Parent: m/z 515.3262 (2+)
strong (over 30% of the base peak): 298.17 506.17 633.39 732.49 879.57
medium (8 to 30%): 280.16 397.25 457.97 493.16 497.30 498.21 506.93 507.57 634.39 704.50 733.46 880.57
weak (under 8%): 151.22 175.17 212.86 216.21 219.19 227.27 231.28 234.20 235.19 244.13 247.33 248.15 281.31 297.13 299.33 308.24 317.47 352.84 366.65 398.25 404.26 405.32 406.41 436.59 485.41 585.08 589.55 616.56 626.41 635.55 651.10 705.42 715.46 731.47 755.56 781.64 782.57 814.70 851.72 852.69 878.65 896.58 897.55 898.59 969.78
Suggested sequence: R[Label:13C(6)]LQTQVFK[Label:2H(4)] [0.95]
Mods: a heavy SILAC label on R1 and a SILAC label on K8; Precursor error: +0.2 ppm; Matched intensity: 66%; Backbone bonds with an ion: 4 of 7; From protein: Small ribosomal subunit protein uS4 (RPS9, P46781); Species: Homo sapiens; Residues whose order the peaks leave open: R1-Q3, T4-Q5
Peaks accounted for: {"y1": 151.22, "y2": 298.17, "y3": 397.25, "y5": 626.41, "b3": 404.26, "b5": 633.39, "b6": 732.49, "b7": 879.57, "y2-H2O": 280.16, "b6-NH3": 715.46, "a2": 248.15, "a6": 704.50, "prec-H2O++": 506.17, "y3 iso1": 398.25, "b5 iso1": 634.39, "b6 iso1": 733.46, "b7 iso1": 880.57}

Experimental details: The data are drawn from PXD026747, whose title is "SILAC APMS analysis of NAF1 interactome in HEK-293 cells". The specimen is from Homo sapiens. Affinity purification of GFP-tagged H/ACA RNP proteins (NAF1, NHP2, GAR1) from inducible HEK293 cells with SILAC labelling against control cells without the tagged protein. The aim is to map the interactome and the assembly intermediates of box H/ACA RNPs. The protease here was trypsin. Run on LTQ Orbitrap Elite. Fragment tolerance: 0.5 m/z.